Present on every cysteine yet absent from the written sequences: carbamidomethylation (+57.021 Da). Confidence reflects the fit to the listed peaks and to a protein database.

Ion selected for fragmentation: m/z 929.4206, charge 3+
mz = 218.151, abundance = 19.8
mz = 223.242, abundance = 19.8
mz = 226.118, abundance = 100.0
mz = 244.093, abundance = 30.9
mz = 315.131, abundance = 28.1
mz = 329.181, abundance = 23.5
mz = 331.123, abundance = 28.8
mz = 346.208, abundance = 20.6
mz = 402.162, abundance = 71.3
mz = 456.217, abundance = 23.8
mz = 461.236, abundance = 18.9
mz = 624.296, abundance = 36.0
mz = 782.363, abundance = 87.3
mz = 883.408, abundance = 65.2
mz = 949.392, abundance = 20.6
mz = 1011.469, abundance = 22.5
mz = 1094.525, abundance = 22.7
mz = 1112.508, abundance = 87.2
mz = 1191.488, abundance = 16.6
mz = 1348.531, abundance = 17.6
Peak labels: 218.15: y2; 346.21: y3; 461.24: y4; 624.30: y5; 782.36: y7; 883.41: y8; 1011.47: y9; 1112.51: y10; 329.18: y3-NH3; 1094.53: y10-H2O; 226.12: internal-PQ; 244.09: internal-DQ; 315.13: internal-DQA; 331.12: internal-SDQ; 402.16: internal-SDQA
Putative peptide: VSDQAPQGPHDSETPQTQTSAYDQAK (very likely, 90%)
Modified residues: none; Chemical formula: C115H176N34O47; Calculated mass: 2785.2427 Da; From protein: BTB domain-containing protein (SMACR_07310, A0A8S8ZHR1); Protein positions: 735-760; Measured neutral mass: 2785.240 Da; Order not shown by the fragments: V1-Q16, S20-A21, A25-K26

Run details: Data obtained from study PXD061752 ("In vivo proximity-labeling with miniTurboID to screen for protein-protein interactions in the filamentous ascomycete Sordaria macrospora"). Sample from Sordaria macrospora. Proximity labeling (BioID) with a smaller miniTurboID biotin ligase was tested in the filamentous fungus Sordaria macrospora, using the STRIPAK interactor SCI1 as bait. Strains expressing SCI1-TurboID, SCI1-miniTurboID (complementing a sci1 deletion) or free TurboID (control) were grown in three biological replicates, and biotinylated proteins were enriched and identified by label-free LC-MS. The proteins had been digested by trypsin. The spectra were recorded on Q Exactive HF. Fragment m/z values are singly charged equivalents where a charge could be assigned, and as recorded otherwise.